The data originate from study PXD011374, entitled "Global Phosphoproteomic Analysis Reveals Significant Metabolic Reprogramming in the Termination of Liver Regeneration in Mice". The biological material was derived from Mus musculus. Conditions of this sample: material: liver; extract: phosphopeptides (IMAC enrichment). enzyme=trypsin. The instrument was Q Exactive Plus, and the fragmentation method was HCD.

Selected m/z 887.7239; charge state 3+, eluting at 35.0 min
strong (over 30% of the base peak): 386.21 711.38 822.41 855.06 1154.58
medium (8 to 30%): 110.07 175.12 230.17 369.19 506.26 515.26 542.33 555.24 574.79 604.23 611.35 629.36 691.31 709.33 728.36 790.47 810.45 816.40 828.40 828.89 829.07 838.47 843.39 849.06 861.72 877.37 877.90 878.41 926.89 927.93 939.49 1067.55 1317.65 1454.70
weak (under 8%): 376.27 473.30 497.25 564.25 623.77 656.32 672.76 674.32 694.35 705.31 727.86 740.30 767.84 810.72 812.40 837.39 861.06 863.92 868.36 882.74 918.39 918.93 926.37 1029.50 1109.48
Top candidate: [+229.1629]-SRSS[+79.9663]PS[+79.9663]TDHYSQEVPVEPNR, probability 40%; alternatively [+229.1629]-SRS[+79.9663]S[+79.9663]PSTDHYSQEVPVEPNR, probability 25%; alternatively [+229.1629]-SRS[+79.9663]SPS[+79.9663]TDHYSQEVPVEPNR, probability 10%; alternatively [+229.1629]-SRSS[+79.9663]PST[+79.9663]DHYSQEVPVEPNR, probability 10%
From protein: Protein Shroom2 (Shroom2, A2ALU4)
Taxon: Mus musculus
Neutral mass: 2660.150 Da
Interpreted peaks, taking the likeliest candidate:
110.07,immonium H
175.12,y1
230.17,tag ion
369.19,y3-NH3
386.21,y3
473.30,b2
497.25,y4-H2O
515.26,y4
542.33,b3-H2O
555.24,b8-H3PO4(2+)
604.23,b8(2+)
623.77,b9-H3PO4(2+)
629.36,b4-H3PO4
672.76,b9(2+)
694.35,y6-NH3
705.31,b10-H3PO4(2+)
709.33,b4-H2O
711.38,y6
727.86,y12(2+)
728.36,y12(2+) M+1
810.45,y7
855.06,prec-H3PO4(3+)
877.37,b13-H3PO4(2+)
918.93,y16-H3PO4(2+)
926.37,b13(2+)
939.49,y8
1067.55,y9
1109.48,b8-H3PO4
1154.58,y10
1317.65,y11
1454.70,y12